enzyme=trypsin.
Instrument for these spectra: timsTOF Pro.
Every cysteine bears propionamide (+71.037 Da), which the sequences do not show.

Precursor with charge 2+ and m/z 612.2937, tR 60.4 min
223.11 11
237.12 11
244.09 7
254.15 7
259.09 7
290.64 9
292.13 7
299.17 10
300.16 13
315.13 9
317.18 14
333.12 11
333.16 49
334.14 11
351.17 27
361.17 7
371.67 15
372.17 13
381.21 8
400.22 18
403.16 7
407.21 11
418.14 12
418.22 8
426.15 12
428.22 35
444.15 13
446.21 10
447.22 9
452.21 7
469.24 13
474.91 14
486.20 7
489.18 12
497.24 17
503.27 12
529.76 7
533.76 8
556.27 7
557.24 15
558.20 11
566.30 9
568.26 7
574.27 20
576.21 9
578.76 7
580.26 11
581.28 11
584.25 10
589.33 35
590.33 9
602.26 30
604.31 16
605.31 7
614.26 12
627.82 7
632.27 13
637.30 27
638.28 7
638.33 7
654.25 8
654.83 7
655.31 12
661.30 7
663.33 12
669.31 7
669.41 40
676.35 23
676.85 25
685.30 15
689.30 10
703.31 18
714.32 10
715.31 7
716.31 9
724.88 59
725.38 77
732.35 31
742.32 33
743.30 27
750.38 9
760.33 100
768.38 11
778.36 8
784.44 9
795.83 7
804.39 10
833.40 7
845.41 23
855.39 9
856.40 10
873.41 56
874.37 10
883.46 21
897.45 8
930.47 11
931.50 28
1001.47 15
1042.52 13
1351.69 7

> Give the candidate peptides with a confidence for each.
LADQCTGLQGF - 0.99

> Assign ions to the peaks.
223.11 is y2, 351.17 is y3, 300.16 is b3, 428.22 is b4, 602.26 is b5, 703.31 is b6, 760.33 is b7, 873.41 is b8, 1001.47 is b9, 333.16 is y3-H2O, 334.14 is y3-NH3, 447.22 is y4-NH3, 604.31 is y6-H2O, 778.36 is y7-H2O, 584.25 is b5-H2O, 685.30 is b6-H2O, 742.32 is b7-H2O, 743.30 is b7-NH3, 855.39 is b8-H2O, 856.40 is b8-NH3, 400.22 is a4, 574.27 is a5, 845.41 is a8, 299.17 is int(GLQ), 333.12 is int(CTG), 446.21 is int(CTGL), 489.18 is int(ADQC)

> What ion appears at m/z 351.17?
The ion y3 accounts for m/z 351.17: the last 3 residues (QGF), charge 1+.

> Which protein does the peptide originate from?
Tubulin alpha-1A chain (TUBA1A, Q71U36), residues 125 to 135 (shared; other genes: 3).

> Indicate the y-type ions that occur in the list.
y2 and y3.